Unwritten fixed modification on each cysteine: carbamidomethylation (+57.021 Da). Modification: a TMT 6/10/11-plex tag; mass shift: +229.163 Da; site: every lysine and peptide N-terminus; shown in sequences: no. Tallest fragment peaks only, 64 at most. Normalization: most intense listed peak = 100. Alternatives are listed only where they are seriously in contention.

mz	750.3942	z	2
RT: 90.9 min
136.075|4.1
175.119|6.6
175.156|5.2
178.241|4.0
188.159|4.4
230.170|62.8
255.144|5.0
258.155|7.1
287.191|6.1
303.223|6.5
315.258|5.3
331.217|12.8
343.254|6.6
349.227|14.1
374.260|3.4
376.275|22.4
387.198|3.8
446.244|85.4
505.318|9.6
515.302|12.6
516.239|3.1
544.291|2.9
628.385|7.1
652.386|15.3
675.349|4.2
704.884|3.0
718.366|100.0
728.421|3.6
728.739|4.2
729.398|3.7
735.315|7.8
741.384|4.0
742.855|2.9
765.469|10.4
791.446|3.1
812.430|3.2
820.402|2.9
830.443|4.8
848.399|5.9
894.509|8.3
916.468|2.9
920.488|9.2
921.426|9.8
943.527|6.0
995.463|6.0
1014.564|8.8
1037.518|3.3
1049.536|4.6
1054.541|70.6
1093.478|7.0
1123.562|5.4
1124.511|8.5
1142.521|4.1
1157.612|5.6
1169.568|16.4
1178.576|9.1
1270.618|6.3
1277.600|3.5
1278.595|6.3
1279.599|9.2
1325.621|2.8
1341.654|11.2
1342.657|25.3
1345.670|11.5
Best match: TN[+0.9840]CELFEK 0.99
Mods: deamidation on N2
Chemical formula: C60[13C]8H108N12[15N]2O21S
Calculated mass: 1498.7743 Da
Precursor mass error: -0.3 ppm
Intensity explained: 48%
Bond coverage: 7 of 7
From protein: Albumin (ALB, P49064)
Position in protein: 414-421
Assignments:
tag ion	230.170
a1	303.223
b1	331.217
y1	376.275
b2	446.244
y2	505.318
y3	652.386
b4	735.315
p-H2O^2	741.384
y4	765.469
a5	820.402
b5	848.399
y5	894.509
b6	995.463
y6-NH3	1037.518
y6	1054.541
b7	1124.511
y7	1169.568

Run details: The sample was sourced from Felis catus. Cleavage enzyme: trypsin. The instrument used was Orbitrap Fusion Lumos.